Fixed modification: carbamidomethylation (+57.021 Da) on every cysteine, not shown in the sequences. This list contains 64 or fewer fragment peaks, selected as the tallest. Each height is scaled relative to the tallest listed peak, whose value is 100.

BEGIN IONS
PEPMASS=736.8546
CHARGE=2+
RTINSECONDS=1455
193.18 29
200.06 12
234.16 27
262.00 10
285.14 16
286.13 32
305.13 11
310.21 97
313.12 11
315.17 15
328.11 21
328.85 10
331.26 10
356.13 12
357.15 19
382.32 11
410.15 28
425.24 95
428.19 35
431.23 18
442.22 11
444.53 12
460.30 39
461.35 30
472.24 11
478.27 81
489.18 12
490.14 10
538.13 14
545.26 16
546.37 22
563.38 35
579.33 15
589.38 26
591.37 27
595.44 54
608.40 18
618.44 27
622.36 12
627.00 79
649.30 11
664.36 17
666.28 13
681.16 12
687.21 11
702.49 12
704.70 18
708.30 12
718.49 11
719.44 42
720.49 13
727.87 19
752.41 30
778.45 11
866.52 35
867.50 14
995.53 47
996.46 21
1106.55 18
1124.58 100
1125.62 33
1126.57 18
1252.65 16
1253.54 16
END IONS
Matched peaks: 234.16 = y2 +SK, 461.35 = y4 +NL, 589.38 = y5 +Q, 752.41 = y6 +Y, 866.52 = y7 +N, 995.53 = y8 +E, 1124.58 = y9 +E, 1252.65 = y10 +K, 627.00 = y10 2+, 478.27 = b4, 1106.55 = y9-H2O, 331.26 = b3-H2O, 460.30 = b4-H2O, 193.18 = a2, 579.33 = a5, 727.87 = precursor-H2O 2+, 867.50 = y7 isotope, 996.46 = y8 isotope, 1125.62 = y9 isotope, 1253.54 = y10 isotope
Best candidate: GYKEENYQNLSK (prob. 99%)
Modified residues: none; Chemical formula: C64H97N17O23; Monoisotopic mass: 1471.6943 Da; Bonds covered: 8 of 11; Measured neutral mass: 1471.695 Da; Residues the ladder does not order: G1-Y2, N9-L10, S11-K12

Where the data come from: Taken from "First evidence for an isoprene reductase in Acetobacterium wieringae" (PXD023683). Sample details: organism: enrichment culture (Acetobacterium wieringae and Comamonas sp.); material: cells; medium: H2/bicarbonate minimal medium; treatment: isoprene; time: 10 days. The digesting enzyme was trypsin. Precursors were fragmented using HCD; instrument: Orbitrap Fusion Lumos. Fragment m/z values are accurate only to about 0.5.